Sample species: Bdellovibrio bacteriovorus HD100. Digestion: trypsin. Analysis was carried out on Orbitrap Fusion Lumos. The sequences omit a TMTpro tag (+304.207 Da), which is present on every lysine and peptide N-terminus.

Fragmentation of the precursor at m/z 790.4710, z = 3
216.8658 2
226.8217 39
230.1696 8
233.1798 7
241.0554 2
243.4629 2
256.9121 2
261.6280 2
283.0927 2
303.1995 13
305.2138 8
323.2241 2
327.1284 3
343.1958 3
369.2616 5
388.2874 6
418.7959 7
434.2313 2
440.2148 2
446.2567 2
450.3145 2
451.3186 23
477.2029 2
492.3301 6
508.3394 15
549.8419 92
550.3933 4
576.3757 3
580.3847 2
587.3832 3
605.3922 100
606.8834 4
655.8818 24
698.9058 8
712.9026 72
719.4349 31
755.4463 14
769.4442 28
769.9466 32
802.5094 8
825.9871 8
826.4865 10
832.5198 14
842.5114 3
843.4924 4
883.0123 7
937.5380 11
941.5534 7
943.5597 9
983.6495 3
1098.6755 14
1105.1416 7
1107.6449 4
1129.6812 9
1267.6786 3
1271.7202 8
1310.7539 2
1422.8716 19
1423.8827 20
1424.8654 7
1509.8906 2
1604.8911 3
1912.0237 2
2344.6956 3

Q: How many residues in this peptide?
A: Number of residues: 13.

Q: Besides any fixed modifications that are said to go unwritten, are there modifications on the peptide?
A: No, none.

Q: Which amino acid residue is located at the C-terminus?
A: K, that is, lysine.

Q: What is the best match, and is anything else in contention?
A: {"KVFDPDNIINPGK": 0.99}

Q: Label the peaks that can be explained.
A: {"303.1995": "y3^2", "305.2138": "whole tag", "327.1284": "internal-PDN", "369.2616": "b1^2", "418.7959": "b2^2", "440.2148": "internal-PDNI", "451.3186": "y1", "492.3301": "b3^2", "508.3394": "y2", "549.8419": "b4^2", "587.3832": "y3-H2O", "605.3922": "y3", "655.8818": "b6^2", "712.9026": "b7^2", "719.4349": "y4", "769.4442": "b8^2", "769.9466": "b8^2 M+1", "825.9871": "b9^2", "826.4865": "b9^2 M+1", "832.5198": "y5", "883.0123": "b10^2", "983.6495": "b3", "1098.6755": "b4", "1271.7202": "y9", "1310.7539": "b6"}